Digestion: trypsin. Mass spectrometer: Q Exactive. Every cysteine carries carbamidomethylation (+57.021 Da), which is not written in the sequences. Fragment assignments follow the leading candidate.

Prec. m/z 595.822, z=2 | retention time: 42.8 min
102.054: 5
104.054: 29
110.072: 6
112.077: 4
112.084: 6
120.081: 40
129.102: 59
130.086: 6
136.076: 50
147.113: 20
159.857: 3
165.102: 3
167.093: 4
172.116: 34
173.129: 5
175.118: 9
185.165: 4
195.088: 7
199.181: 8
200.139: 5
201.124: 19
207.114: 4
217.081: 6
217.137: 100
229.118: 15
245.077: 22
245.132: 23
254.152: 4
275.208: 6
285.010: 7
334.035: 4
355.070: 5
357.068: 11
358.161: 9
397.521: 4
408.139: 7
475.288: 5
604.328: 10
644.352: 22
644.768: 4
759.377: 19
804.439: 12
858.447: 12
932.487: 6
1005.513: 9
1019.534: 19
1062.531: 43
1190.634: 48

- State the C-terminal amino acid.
  The residue is arginine (R).

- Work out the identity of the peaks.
  175.118 → y1
644.352 → y5
759.377 → y6
858.447 → y7
1005.513 → y8
1062.531 → y9
1190.634 → precursor
120.081 → imm(F)

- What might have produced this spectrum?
  KGFVDCIVPR
Match confidence: high
Alternative assignments: n/a
Likely interfering peptide: MLIDEYSQSIEEAKK (3+), giving y1 147.113, b2 245.132, y2 275.208, y4 475.288, y5 604.328, y7 804.439, y9 1019.534